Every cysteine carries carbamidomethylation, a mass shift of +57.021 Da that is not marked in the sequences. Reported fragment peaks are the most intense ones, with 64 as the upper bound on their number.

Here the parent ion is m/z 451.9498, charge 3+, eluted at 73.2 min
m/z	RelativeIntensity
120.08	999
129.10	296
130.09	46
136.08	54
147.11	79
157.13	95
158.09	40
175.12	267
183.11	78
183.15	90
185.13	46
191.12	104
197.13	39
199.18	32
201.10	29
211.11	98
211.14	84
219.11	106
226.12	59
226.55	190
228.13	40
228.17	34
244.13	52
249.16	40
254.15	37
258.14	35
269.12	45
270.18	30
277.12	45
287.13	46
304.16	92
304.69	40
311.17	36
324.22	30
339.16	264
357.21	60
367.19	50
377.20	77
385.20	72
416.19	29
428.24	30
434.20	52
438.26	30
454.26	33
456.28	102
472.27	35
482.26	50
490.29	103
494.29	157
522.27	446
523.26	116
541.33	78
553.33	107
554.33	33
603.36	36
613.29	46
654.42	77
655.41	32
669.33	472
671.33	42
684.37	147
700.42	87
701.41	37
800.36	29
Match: ALDKILPILTEK, 90%
PTMs: none | Molecular formula: C63H112N14O18 | Calculated monoisotopic mass: 1352.8279 Da | Mass error: -0.2 ppm | Cleavages seen: 7 of 11 | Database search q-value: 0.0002 | Protein's organism: Fervidobacterium pennivorans | Order taken from the database: A1-L2, D3-K4, P7-I8, T10-E11
Labelled peaks: 129.10 y1-H2O, 130.09 y1-NH3, 147.11 y1, 157.13 a2, 185.13 b2, 258.14 y2-H2O, 377.20 y3, 428.24 b4, 472.27 y4-H2O, 490.29 y4, 541.33 b5, 654.42 b6, 700.42 y6
Looks chimeric with: VKLDPMFAFER [z=3] - 175.12 y1, 228.17 b2, 304.16 y2, 456.28 b4, 522.27 y4, 553.33 b5, 669.33 y5, 684.37 b6

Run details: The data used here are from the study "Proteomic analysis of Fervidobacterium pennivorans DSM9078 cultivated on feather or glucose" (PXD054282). Taxonomy: Fervidobacterium pennivorans DSM 9078. Sample details: strain: DSM 9078; genome: CP003260. Proteolytic enzyme: trypsin. Data were collected on Orbitrap Exploris 480.